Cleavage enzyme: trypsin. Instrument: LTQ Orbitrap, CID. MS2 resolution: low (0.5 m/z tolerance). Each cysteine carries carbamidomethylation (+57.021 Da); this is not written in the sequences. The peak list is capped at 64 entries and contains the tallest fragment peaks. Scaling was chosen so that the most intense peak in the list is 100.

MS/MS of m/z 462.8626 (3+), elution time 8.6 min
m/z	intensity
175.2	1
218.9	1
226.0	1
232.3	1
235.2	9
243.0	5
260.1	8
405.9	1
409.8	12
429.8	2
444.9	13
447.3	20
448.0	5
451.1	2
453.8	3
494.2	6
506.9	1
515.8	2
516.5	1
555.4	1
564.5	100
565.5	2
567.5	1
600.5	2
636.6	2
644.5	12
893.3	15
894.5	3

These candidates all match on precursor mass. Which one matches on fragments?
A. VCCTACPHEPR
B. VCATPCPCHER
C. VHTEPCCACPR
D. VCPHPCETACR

Option D: VCPHPCETACR.

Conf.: 99%
Fragment matches: 893.3: y7, 447.3: y7++, 515.8: y8++, 564.5: y9++, 644.5: y10++, 260.1: b2, 494.2: b4, 243.0: b2-NH3, 894.5: y7 isotope